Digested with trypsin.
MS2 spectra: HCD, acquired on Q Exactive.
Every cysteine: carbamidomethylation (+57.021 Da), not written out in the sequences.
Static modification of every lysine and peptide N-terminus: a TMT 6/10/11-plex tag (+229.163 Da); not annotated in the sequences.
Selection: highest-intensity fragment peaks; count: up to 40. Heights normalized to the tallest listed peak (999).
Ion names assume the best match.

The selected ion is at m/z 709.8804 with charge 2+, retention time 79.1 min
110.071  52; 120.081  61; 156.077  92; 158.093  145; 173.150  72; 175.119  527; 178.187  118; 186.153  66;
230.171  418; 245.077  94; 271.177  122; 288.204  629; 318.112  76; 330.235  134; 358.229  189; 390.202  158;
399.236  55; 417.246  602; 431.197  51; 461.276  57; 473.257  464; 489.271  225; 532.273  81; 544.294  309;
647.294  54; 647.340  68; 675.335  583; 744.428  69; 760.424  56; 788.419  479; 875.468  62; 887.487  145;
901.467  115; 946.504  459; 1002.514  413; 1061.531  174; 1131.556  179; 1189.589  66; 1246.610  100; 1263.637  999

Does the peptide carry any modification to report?
Nope.

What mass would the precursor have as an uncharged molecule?
From (m/z − 1.00728) × 2 we get 1417.746 Da.

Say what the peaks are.
288.204 -> y2, 417.246 -> y3, 675.335 -> b4, 175.119 -> y1, 788.419 -> b5, 473.257 -> b2, 946.504 -> y8, 230.171 -> tag ion, 1002.514 -> b7, 544.294 -> b3, 358.229 -> b1, 1131.556 -> b8, 1061.531 -> y9, 158.093 -> y1-NH3, 887.487 -> b6, 330.235 -> a1, 271.177 -> y2-NH3, 245.077 -> internal DE, 532.273 -> y4, 318.112 -> internal DAM, 744.428 -> y6, 647.340 -> a4, 875.468 -> y7, 760.424 -> a5, 399.236 -> y3-H2O, 431.197 -> internal DAML

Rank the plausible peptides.
QDAMLVDELR (prob. 99%)

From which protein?
Eosinophil peroxidase (EPX, P11678), residues 532 to 541.